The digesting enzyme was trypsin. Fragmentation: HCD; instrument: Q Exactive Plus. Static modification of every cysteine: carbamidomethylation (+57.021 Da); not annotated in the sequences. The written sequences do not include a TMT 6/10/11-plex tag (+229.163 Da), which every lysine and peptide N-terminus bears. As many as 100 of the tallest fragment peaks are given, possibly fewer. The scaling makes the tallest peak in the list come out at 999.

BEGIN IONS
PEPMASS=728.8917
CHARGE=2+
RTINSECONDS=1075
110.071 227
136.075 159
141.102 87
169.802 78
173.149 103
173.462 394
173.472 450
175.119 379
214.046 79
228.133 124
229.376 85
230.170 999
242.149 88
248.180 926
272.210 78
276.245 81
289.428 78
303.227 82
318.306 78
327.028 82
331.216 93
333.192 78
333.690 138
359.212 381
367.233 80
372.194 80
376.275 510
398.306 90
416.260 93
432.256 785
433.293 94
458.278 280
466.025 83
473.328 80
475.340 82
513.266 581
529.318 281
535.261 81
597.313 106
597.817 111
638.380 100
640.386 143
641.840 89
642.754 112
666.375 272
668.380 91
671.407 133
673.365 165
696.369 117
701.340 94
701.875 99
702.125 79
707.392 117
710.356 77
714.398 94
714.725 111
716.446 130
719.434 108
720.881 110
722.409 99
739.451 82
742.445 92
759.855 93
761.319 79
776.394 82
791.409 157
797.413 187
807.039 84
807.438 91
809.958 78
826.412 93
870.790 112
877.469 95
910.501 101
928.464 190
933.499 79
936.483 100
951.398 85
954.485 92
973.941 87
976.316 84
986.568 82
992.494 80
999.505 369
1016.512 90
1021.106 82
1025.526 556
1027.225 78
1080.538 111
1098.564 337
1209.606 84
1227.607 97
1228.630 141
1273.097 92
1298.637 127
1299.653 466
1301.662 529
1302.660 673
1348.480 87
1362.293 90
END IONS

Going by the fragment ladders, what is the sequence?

Precursor at m/z 728.8917 and 2+, hence neutral mass 1455.769 Da.

y ladder, read from the C-terminal end, beginning with water plus a proton (19.018):
y1 175.119: +156.101 = R
y3 333.192: +158.073 = a gap that fits A + S, or G + T (order open)
y4 432.256: +99.064 = V
y 791.409: +359.153 = an unresolved gap
y 928.464: +137.055 = H
y 999.505: +71.041 = A
y 1098.564: +99.059 = V
Mass difference, last y ion to MH+: 358.21 = E with the terminal +229.16

The b series goes from the N-terminus, and its starting value is a proton (1.007):
b1 359.212: +358.205 = E with the terminal +229.16
b2 458.278: +99.066 = V
b3 529.318: +71.040 = A
b4 666.375: +137.057 = H
b5 797.413: +131.038 = M
b6 910.501: +113.088 = L/I
b7 1025.526: +115.025 = D

Result: EVAHMLDV<gap 158.073>R, incomplete where a mass is shown. Leu and Ile weigh the same, so both are written L.

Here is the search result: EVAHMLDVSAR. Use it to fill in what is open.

158.073: SA, 158.069 by calculation
Its calculated mass is 1455.771 Da, and the precursor gives 1455.769.

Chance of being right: 99%
Fragment ions: y1 at 175.12, y3 at 333.19, y4 at 432.26, y7 at 791.41, y8 at 928.46, y9 at 999.51, y10 at 1098.56, b1 at 359.21, b2 at 458.28, b3 at 529.32, b4 at 666.38, b5 at 797.41, b6 at 910.50, b7 at 1025.53, b7(2+) at 513.27, b10(2+) at 641.84, b9-H2O(2+) at 597.31, a1 at 331.22, a4 at 638.38, immonium H at 110.07, tag ion at 230.17, b9-H2O(2+) 13C at 597.82